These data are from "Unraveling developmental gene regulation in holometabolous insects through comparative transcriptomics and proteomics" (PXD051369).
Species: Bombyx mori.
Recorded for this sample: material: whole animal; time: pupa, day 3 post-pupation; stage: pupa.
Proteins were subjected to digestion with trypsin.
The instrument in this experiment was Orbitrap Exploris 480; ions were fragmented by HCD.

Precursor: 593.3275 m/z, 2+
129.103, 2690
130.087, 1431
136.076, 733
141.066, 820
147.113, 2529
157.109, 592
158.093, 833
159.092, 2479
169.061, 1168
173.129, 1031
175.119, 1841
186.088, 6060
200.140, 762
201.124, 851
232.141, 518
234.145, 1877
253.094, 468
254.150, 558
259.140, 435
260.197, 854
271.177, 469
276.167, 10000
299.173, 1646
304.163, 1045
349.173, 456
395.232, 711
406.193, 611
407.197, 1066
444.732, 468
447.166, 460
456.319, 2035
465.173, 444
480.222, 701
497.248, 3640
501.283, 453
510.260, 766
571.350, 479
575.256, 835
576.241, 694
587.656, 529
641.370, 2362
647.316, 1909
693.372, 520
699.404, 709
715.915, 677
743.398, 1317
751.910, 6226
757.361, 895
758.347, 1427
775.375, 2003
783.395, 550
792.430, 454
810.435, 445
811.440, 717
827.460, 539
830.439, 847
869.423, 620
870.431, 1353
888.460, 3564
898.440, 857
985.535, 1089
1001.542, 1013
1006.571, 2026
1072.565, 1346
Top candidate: ISGTQQDPVLK (prob. 90%)
PTMs: none | Cleavages seen: 8 of 10 | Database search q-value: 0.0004 | Taxon: Bombyx mori | Neutral mass: 1184.640 Da
Fragment matches:
129.103, 2690 (y1-H2O)
130.087, 1431 (y1-NH3)
136.076, 733 (unknown)
141.066, 820 (unknown)
147.113, 2529 (y1)
157.109, 592 (unknown)
158.093, 833 (unknown)
159.092, 2479 (unknown)
169.061, 1168 (unknown)
173.129, 1031 (a2)
175.119, 1841 (unknown)
186.088, 6060 (unknown)
200.140, 762 (unknown)
201.124, 851 (b2)
232.141, 518 (unknown)
234.145, 1877 (unknown)
253.094, 468 (unknown)
254.150, 558 (unknown)
259.140, 435 (unknown)
260.197, 854 (y2)
271.177, 469 (unknown)
276.167, 10000 (unknown)
299.173, 1646 (unknown)
304.163, 1045 (unknown)
349.173, 456 (unknown)
395.232, 711 (unknown)
406.193, 611 (unknown)
407.197, 1066 (unknown)
444.732, 468 (unknown)
447.166, 460 (unknown)
456.319, 2035 (y4)
465.173, 444 (unknown)
480.222, 701 (unknown)
497.248, 3640 (unknown)
501.283, 453 (unknown)
510.260, 766 (unknown)
571.350, 479 (y5)
575.256, 835 (unknown)
576.241, 694 (unknown)
587.656, 529 (unknown)
641.370, 2362 (unknown)
647.316, 1909 (unknown)
693.372, 520 (unknown)
699.404, 709 (y6)
715.915, 677 (unknown)
743.398, 1317 (unknown)
751.910, 6226 (unknown)
757.361, 895 (unknown)
758.347, 1427 (unknown)
775.375, 2003 (unknown)
783.395, 550 (unknown)
792.430, 454 (unknown)
810.435, 445 (y7-NH3)
811.440, 717 (unknown)
827.460, 539 (y7)
830.439, 847 (unknown)
869.423, 620 (unknown)
870.431, 1353 (unknown)
888.460, 3564 (unknown)
898.440, 857 (unknown)
985.535, 1089 (y9)
1001.542, 1013 (unknown)
1006.571, 2026 (unknown)
1072.565, 1346 (y10)